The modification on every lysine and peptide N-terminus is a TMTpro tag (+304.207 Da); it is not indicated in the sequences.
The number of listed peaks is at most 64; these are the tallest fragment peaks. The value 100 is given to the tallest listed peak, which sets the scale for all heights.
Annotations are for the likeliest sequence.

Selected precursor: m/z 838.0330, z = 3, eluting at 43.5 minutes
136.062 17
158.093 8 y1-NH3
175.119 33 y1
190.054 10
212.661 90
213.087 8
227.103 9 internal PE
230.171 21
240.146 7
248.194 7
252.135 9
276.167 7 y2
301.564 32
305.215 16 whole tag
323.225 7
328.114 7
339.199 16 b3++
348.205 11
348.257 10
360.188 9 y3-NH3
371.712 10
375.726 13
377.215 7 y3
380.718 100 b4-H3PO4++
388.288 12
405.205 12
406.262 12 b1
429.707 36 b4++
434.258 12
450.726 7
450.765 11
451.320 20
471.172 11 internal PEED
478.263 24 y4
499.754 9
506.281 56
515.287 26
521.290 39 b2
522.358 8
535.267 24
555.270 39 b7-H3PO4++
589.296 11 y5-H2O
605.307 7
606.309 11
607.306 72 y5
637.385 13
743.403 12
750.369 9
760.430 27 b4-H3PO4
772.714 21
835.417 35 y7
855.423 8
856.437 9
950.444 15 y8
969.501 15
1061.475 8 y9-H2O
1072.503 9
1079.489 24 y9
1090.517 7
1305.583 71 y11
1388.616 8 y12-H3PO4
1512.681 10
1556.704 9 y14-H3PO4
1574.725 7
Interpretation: TDRT[Phospho]PAT[Phospho]PEEDLDETTTR (99%)
Molecular formula: C90[13C]7H161N25[15N]2O46P2
Calculated monoisotopic mass: 2511.0740 Da
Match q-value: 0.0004
From protein: Janus kinase and microtubule-interacting protein 1 (Jakmip1, Q8BVL9)
Residues: 464-481
Species: Mus musculus
Measured neutral mass: 2511.077 Da
Residues whose order the peaks leave open: P5-T7, P8-E9, L12-D13

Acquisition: The sample originates from Mus musculus. Conditions of this sample: material: brain. Cleavage enzyme: trypsin. Spectra from Q Exactive HF, fragmentation method HCD.